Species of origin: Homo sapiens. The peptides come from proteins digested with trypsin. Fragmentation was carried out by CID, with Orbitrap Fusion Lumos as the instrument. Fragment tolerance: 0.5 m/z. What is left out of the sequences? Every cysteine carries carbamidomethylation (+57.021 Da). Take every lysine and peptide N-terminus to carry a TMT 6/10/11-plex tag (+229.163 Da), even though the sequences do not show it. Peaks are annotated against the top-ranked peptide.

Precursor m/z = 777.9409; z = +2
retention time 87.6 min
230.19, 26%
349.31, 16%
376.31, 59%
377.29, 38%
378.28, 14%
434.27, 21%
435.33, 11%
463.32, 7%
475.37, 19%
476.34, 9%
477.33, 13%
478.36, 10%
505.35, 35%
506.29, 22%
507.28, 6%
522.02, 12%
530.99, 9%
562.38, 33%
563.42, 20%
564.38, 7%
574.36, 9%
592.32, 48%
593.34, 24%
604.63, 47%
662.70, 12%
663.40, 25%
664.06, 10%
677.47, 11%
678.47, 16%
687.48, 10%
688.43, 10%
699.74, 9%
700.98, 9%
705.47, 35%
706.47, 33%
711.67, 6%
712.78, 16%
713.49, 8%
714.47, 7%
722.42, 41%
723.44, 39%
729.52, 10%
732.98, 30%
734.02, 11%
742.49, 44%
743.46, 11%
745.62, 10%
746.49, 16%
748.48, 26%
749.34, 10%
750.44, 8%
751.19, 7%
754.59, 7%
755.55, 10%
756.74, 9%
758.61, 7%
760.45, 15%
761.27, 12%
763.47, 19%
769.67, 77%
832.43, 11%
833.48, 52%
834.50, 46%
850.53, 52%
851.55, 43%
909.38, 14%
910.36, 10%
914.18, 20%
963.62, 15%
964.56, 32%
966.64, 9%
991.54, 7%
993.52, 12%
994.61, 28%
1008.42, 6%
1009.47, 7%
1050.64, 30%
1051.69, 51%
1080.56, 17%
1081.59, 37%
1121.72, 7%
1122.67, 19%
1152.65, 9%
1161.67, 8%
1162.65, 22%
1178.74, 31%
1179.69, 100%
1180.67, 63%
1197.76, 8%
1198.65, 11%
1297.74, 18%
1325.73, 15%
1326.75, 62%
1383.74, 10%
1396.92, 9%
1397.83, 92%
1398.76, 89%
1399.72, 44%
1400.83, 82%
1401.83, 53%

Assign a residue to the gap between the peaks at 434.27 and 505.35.
The spacing comes out at 71.08. That corresponds to alanine (A), residue mass 71.04.

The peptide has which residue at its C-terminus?
K, that is, lysine.

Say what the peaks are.
a1 = 349.31, y1 = 376.31, b2 = 434.27, y2 = 475.37, a3 = 477.33, b3 = 505.35, y3 = 562.38, b4-H2O = 574.36, b4 = 592.32, b4 iso1 = 593.34, a5 = 677.47, b5-H2O = 687.48, b5 = 705.47, y4 = 722.42, b6 = 833.48, y5 = 850.53, y6 = 963.62, b7 = 993.52, y7 = 1050.64, b8 = 1080.56, y8 = 1121.72, b9-NH3 = 1162.65, y9 = 1178.74, b9 = 1179.69, b9 iso1 = 1180.67

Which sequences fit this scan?
FGASIQCSVK
How sure: 0.99
Also possible: none close

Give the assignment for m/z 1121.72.
m/z 1121.72 is labelled y8, which refers to the last 8 residues (ASIQCSVK), charge 1+.